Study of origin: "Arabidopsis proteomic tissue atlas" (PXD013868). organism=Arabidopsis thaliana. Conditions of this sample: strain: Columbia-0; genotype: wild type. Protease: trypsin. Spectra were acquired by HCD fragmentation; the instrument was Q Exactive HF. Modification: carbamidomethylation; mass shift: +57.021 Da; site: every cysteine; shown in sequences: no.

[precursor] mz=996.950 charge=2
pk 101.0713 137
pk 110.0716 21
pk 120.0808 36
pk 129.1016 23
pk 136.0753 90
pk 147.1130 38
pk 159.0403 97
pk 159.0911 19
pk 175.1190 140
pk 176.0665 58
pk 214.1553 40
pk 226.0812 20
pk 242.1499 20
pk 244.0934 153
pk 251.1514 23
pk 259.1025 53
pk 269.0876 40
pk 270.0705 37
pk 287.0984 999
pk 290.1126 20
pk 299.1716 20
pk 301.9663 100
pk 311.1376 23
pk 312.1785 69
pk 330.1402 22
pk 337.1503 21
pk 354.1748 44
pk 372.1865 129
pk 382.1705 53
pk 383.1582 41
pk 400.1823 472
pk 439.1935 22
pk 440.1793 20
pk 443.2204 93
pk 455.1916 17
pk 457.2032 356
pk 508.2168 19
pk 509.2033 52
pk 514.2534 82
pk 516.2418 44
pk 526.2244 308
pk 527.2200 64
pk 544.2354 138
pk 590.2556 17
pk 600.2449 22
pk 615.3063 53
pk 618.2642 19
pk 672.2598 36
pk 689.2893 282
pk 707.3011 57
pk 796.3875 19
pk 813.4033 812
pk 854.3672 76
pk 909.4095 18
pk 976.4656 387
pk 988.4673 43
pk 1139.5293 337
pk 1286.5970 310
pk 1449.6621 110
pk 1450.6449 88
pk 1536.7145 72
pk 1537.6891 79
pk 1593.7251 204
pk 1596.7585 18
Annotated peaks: 101.07 (Q immonium), 110.07 (H immonium), 120.08 (F immonium), 136.08 (Y immonium), 159.04 (b1), 175.12 (y1), 214.16 (QI-CO internal), 242.15 (QI internal), 259.10 (a2), 269.09 (b2-H2O), 270.07 (b2-NH3), 287.10 (b2), 299.17 (QIG internal), 311.14 (YF internal), 312.18 (y2), 372.19 (a3), 382.17 (b3-H2O), 383.16 (b3-NH3), 400.18 (b3), 439.19 (b4-H2O), 440.18 (b4-NH3), 443.22 (y3), 455.19 (GSYF internal), 457.20 (b4), 514.25 (y4), 516.24 (a5), 526.22 (b5-H2O), 544.24 (b5), 615.31 (y5), 689.29 (b6-H2O), 707.30 (b6), 813.40 (y7), 854.37 (b7), 976.47 (y8), 1139.53 (y9), 1286.60 (y10), 1449.66 (y11), 1593.73 (y13)
Peptide: [Carbamyl]-DQIGSYFYYPTTAMHR
Confidence in the match: 0.90
Mods: carbamylation on the N-terminus | Elemental formula: C90H125N23O27S | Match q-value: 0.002 | Stretches of unproven order: P10-T11